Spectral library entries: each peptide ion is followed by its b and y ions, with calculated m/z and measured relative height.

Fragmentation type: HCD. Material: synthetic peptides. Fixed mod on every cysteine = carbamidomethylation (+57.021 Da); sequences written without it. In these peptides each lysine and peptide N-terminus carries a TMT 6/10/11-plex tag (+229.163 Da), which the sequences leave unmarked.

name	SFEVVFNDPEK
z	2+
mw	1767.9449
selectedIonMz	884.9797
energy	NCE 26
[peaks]
moz:317.202 | i:50 | label:b1+
moz:376.276 | i:120 | label:y1+
moz:464.271 | i:30 | label:b2+
moz:593.313 | i:120 | label:b3+
moz:602.371 | i:1000 | label:y3+
moz:692.382 | i:160 | label:b4+
moz:717.398 | i:50 | label:y4+
moz:791.450 | i:170 | label:b5+
moz:831.441 | i:60 | label:y5+
moz:938.518 | i:50 | label:b6+
moz:978.509 | i:130 | label:y6+
moz:1052.561 | i:40 | label:b7+
moz:1077.578 | i:90 | label:y7+
moz:1167.588 | i:710 | label:b8+
moz:1176.646 | i:50 | label:y8+
moz:1305.689 | i:30 | label:y9+
moz:1393.684 | i:30 | label:b10+
moz:1452.757 | i:20 | label:y10+
END

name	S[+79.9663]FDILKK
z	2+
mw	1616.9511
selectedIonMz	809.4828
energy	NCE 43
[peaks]
moz:376.276 | i:1000 | label:y1+
moz:397.169 | i:70 | label:b1+
moz:480.355 | i:230 | label:y4++
moz:611.402 | i:50 | label:y6++
moz:659.264 | i:60 | label:b3+
moz:733.534 | i:440 | label:y2+
moz:846.618 | i:210 | label:y3+
moz:959.702 | i:270 | label:y4+
moz:1074.729 | i:60 | label:y5+
moz:1221.797 | i:50 | label:y6+
END

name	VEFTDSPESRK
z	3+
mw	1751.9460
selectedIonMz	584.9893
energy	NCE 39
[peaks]
moz:310.208 | i:260 | label:y3++
moz:329.239 | i:90 | label:b1+
moz:376.276 | i:90 | label:y1+
moz:423.256 | i:40 | label:y5++
moz:458.281 | i:150 | label:b2+
moz:466.772 | i:1000 | label:y6++
moz:574.809 | i:20 | label:y8++
moz:605.350 | i:60 | label:b3+
moz:619.409 | i:10 | label:y3+
moz:648.343 | i:60 | label:y9++
moz:689.346 | i:20 | label:b10++
moz:706.397 | i:40 | label:b4+
moz:712.865 | i:80 | label:y10++
moz:821.424 | i:330 | label:b5+
moz:845.504 | i:10 | label:y5+
moz:908.456 | i:50 | label:b6+
moz:932.536 | i:20 | label:y6+
moz:1134.552 | i:10 | label:b8+
END

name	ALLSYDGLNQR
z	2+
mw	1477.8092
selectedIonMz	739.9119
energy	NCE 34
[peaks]
moz:175.119 | i:210 | label:y1+
moz:301.207 | i:460 | label:b1+
moz:303.178 | i:40 | label:y2+
moz:414.291 | i:410 | label:b2+
moz:527.375 | i:290 | label:b3+
moz:587.326 | i:1000 | label:y5+
moz:614.407 | i:180 | label:b4+
moz:702.353 | i:50 | label:y6+
moz:777.471 | i:50 | label:b5+
moz:865.416 | i:80 | label:y7+
moz:892.498 | i:540 | label:b6+
moz:949.519 | i:200 | label:b7+
moz:952.448 | i:250 | label:y8+
moz:1062.603 | i:100 | label:b8+
moz:1065.532 | i:200 | label:y9+
moz:1176.646 | i:70 | label:b9+
moz:1178.616 | i:190 | label:y10+
END

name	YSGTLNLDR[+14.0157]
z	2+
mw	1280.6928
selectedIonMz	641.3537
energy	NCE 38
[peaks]
moz:189.135 | i:1000 | label:y1+
moz:304.162 | i:30 | label:y2+
moz:393.234 | i:180 | label:b1+
moz:417.246 | i:20 | label:y3+
moz:480.266 | i:90 | label:b2+
moz:531.289 | i:20 | label:y4+
moz:537.287 | i:70 | label:b3+
moz:638.335 | i:310 | label:b4+
moz:644.373 | i:30 | label:y5+
moz:745.420 | i:20 | label:y6+
moz:751.419 | i:200 | label:b5+
moz:802.442 | i:70 | label:y7+
moz:865.462 | i:290 | label:b6+
moz:889.474 | i:260 | label:y8+
moz:978.546 | i:50 | label:b7+
moz:1093.573 | i:280 | label:b8+
END

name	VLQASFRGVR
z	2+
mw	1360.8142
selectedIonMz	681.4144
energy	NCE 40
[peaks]
moz:175.119 | i:510 | label:y1+
moz:274.187 | i:40 | label:y2+
moz:329.239 | i:1000 | label:b1+
moz:331.209 | i:260 | label:y3+
moz:442.323 | i:410 | label:b2+
moz:460.757 | i:10 | label:y8++
moz:487.310 | i:40 | label:y4+
moz:516.314 | i:120 | label:b7++
moz:517.299 | i:50 | label:y9++
moz:544.824 | i:40 | label:b8++
moz:570.381 | i:370 | label:b3+
moz:594.359 | i:80 | label:b9++
moz:634.378 | i:30 | label:y5+
moz:641.418 | i:230 | label:b4+
moz:721.410 | i:30 | label:y6+
moz:728.450 | i:220 | label:b5+
moz:792.448 | i:60 | label:y7+
moz:875.519 | i:80 | label:b6+
moz:920.506 | i:70 | label:y8+
moz:1031.620 | i:50 | label:b7+
moz:1033.590 | i:130 | label:y9+
END

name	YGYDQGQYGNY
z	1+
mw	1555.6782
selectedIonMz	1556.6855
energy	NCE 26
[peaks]
moz:393.234 | i:80 | label:b1+
moz:450.255 | i:50 | label:b2+
moz:516.209 | i:10 | label:y4+
moz:613.318 | i:140 | label:b3+
moz:701.289 | i:20 | label:y6+
moz:728.345 | i:1000 | label:b4+
moz:829.348 | i:30 | label:y7+
moz:856.404 | i:320 | label:b5+
moz:913.425 | i:180 | label:b6+
moz:944.374 | i:20 | label:y8+
moz:1041.484 | i:640 | label:b7+
moz:1164.459 | i:50 | label:y10+
moz:1204.547 | i:500 | label:b8+
moz:1261.569 | i:220 | label:b9+
moz:1375.612 | i:420 | label:b10+
END

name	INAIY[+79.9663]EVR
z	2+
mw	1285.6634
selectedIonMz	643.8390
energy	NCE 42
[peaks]
moz:175.119 | i:1000 | label:y1+
moz:274.187 | i:890 | label:y2+
moz:343.254 | i:330 | label:b1+
moz:403.230 | i:50 | label:y3+
moz:457.297 | i:400 | label:b2+
moz:528.334 | i:710 | label:b3+
moz:641.418 | i:530 | label:b4+
moz:646.260 | i:70 | label:y4+
moz:759.344 | i:40 | label:y5+
moz:830.381 | i:110 | label:y6+
moz:884.448 | i:130 | label:b5+
moz:944.424 | i:150 | label:y7+
moz:1013.491 | i:110 | label:b6+
END

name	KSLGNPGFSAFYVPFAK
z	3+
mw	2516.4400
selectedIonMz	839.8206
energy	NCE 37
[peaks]
moz:337.734 | i:20 | label:b2++
moz:346.221 | i:120 | label:y4++
moz:376.276 | i:210 | label:y1+
moz:394.276 | i:30 | label:b3++
moz:422.786 | i:40 | label:b4++
moz:447.313 | i:280 | label:y2+
moz:479.808 | i:300 | label:b5++
moz:528.334 | i:60 | label:b6++
moz:556.845 | i:390 | label:b7++
moz:587.428 | i:50 | label:b1+
moz:594.381 | i:160 | label:y3+
moz:630.379 | i:290 | label:b8++
moz:673.895 | i:490 | label:b9++
moz:691.434 | i:1000 | label:y4+
moz:709.414 | i:460 | label:b10++
moz:782.948 | i:210 | label:b11++
moz:787.544 | i:20 | label:b3+
moz:790.502 | i:100 | label:y5+
moz:844.566 | i:20 | label:b4+
moz:864.480 | i:40 | label:b12++
moz:953.566 | i:50 | label:y6+
moz:958.609 | i:150 | label:b5+
moz:1100.634 | i:20 | label:y7+
moz:1112.683 | i:20 | label:b7+
moz:1259.751 | i:20 | label:b8+
END

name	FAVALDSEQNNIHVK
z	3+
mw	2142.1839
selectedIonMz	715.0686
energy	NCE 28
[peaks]
moz:306.705 | i:670 | label:y3++
moz:363.247 | i:120 | label:y4++
moz:376.276 | i:760 | label:y1+
moz:377.239 | i:90 | label:b1+
moz:420.269 | i:130 | label:y5++
moz:448.276 | i:110 | label:b2+
moz:475.344 | i:590 | label:y2+
moz:477.290 | i:150 | label:y6++
moz:541.319 | i:180 | label:y7++
moz:547.344 | i:200 | label:b3+
moz:605.841 | i:30 | label:y8++
moz:612.403 | i:1000 | label:y3+
moz:618.381 | i:190 | label:b4+
moz:649.357 | i:300 | label:y9++
moz:706.870 | i:60 | label:y10++
moz:725.487 | i:130 | label:y4+
moz:731.465 | i:190 | label:b5+
moz:763.412 | i:40 | label:y11++
moz:798.931 | i:100 | label:y12++
moz:834.931 | i:330 | label:b13++
moz:839.530 | i:70 | label:y5+
moz:846.492 | i:280 | label:b6+
moz:848.465 | i:60 | label:y13++
moz:883.984 | i:60 | label:y14++
moz:884.465 | i:210 | label:b14++
moz:933.524 | i:70 | label:b7+
moz:953.573 | i:70 | label:y6+
moz:1062.567 | i:160 | label:b8+
moz:1081.632 | i:20 | label:y7+
moz:1190.625 | i:60 | label:b9+
moz:1304.668 | i:30 | label:b10+
moz:1418.711 | i:60 | label:b11+
moz:1531.795 | i:60 | label:b12+
END